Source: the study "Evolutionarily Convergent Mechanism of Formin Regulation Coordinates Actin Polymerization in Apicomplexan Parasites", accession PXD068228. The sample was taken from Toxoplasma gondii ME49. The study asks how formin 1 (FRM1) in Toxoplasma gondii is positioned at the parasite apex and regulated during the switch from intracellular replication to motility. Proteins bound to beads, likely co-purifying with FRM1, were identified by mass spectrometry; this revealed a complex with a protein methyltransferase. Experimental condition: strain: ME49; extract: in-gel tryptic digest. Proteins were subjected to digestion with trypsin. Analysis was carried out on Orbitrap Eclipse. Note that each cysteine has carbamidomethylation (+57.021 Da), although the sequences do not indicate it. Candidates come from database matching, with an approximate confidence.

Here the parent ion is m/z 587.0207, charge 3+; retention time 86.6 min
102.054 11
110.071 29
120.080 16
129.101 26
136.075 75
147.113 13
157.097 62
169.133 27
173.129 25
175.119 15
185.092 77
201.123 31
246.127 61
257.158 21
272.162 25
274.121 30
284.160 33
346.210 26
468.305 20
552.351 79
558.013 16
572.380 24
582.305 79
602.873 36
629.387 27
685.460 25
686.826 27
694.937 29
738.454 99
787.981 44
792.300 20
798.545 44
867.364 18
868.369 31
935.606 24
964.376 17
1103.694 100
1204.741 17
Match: SPVSLATPAHLLLLAQK
How sure: 0.99
Mods: none
Intensity explained: 69%
Source protein: 3'-5' exonuclease domain-containing protein (TGME49_246970, S8ENK1)
Protein positions: 725-741
Measured neutral mass: 1758.040 Da
Order not shown by the fragments: L5-A6, P8-A9, A15-Q16
Labelled peaks: y_1 = 147.113, y_3 = 346.210, y_5 = 572.380, y_6 = 685.460, y_7 = 798.545, y_8 = 935.606, y_8^2 = 468.305, y_10 = 1103.694, y_10^2 = 552.351, y_11 = 1204.741, y_11^2 = 602.873, y_13^2 = 694.937, y_14^2 = 738.454, y_15^2 = 787.981, y_16^3 = 558.013, b_2 = 185.092, b_3 = 284.160, y_1-H2O = 129.101, y_2-H2O = 257.158, y_12-H2O^2 = 629.387, a_2 = 157.097, int SL-CO = 173.129, int SL = 201.123, int SLA = 272.162, immonium H = 110.071